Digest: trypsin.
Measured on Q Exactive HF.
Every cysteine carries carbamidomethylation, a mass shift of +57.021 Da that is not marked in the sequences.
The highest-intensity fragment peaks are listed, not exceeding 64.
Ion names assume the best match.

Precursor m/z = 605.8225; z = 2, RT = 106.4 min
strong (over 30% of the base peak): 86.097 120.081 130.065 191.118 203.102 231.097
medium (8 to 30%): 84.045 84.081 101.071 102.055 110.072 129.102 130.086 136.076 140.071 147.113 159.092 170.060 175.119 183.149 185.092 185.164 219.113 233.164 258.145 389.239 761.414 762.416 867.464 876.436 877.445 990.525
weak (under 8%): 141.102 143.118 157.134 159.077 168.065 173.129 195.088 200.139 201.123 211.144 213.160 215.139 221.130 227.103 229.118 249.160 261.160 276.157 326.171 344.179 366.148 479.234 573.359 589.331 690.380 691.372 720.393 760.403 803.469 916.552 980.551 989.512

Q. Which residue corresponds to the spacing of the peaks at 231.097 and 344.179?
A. They sit 113.082 apart, and that matches leucine or isoleucine (L/I) (residue mass 113.084).

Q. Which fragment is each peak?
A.
  147.113 y1 +K
  276.157 y2 +E
  389.239 y3 +I
  573.359 y5 +AL
  720.393 y6 +M(ox)
  867.464 y7 +F
  980.551 y8 +L
  231.097 b2 +TE
  344.179 b3 +L
  129.102 y1-H2O
  130.086 y1-NH3
  258.145 y2-H2O
  803.469 y7-CH4SO
  916.552 y8-CH4SO
  326.171 b3-H2O
  203.102 a2
  233.164 int. LF-CO
  261.160 int. LF
  366.148 int. FM(ox)A
  479.234 int. LFM(ox)A
  84.045 immonium E-H2O
  84.081 immonium K-NH3
  86.097 immonium L/I
  102.055 immonium E
  120.081 immonium F

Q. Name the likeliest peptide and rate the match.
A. TELFM(ox)ALIEK [0.99]

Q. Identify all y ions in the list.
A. y1, y2, y3, y5, y6, y7 and y8.